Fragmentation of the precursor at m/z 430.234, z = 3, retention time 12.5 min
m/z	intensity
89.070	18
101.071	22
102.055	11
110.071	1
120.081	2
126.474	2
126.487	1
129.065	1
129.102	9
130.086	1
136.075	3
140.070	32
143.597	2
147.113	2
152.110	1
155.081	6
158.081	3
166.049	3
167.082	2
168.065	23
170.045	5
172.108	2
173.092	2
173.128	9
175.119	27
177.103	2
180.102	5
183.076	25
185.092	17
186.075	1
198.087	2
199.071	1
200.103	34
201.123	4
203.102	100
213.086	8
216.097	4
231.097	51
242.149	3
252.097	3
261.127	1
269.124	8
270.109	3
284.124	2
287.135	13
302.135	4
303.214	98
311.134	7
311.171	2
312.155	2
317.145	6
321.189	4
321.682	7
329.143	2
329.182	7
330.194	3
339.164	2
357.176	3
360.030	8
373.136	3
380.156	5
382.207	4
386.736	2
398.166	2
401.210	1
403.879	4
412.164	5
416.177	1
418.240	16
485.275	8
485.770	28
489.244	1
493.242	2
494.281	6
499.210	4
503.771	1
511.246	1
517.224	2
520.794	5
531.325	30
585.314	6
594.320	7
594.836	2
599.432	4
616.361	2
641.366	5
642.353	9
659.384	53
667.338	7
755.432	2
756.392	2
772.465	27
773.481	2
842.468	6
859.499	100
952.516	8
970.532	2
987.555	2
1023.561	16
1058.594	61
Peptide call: TEAQSLQLDKR, 0.99
PTMs: none
Share of listed intensity explained: 76%
Backbone bonds with an ion: 10 of 10
Protein: W2 domain-containing protein (SMACR_06459, A0A8S8ZMJ6)
Location: 205-215
Organism: Sordaria macrospora
Labelled peaks: 101.071 [immonium Q]; 102.055 [immonium E]; 143.597 [y2-NH3^2+]; 152.110 [y2^2+]; 172.108 [internal-AQ-CO]; 173.128 [internal-SL-CO]; 175.119 [y1]; 198.087 [internal-QS-H2O]; 200.103 [internal-AQ]; 201.123 [internal-SL]; 203.102 [a2]; 213.086 [b2-H2O]; 216.097 [internal-QS]; 231.097 [b2]; 242.149 [internal-LQ]; 269.124 [internal-AQS-H2O]; 284.124 [b3-H2O]; 287.135 [internal-AQS]; 302.135 [b3]; 303.214 [y2]; 311.134 [internal-EAQ-H2O]; 311.171 [internal-QSL-H2O]; 321.189 [y5-H2O^2+]; 321.682 [y5-NH3^2+]; 329.143 [internal-EAQ]; 329.182 [internal-QSL]; 330.194 [y5^2+]; 357.176 [internal-QLD]; 386.736 [y6^2+]; 401.210 [y3-NH3]; 416.177 [internal-EAQS]; 418.240 [y3]; 485.275 [y8-H2O^2+]; 485.770 [y8-NH3^2+]; 494.281 [y8^2+]; 499.210 [b5-H2O]; 517.224 [b5]; 520.794 [y9-H2O^2+]; 531.325 [y4]; 585.314 [y10-H2O^2+]; 594.320 [y10^2+]; 641.366 [y5-H2O]; 642.353 [y5-NH3]; 659.384 [y5]; 755.432 [y6-NH3]; 772.465 [y6]; 842.468 [y7-NH3]; 859.499 [y7]; 970.532 [y8-NH3]; 987.555 [y8]; 1058.594 [y9]

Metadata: The specimen is from Sordaria macrospora. Sample details: strain: R19027 (wild type); genotype: wild type; genome: PRJNA391581; material: mycelium; time: 7 days; medium: BMM liquid medium; method: trypsin digestion, pH 8. Digestion protease: trypsin.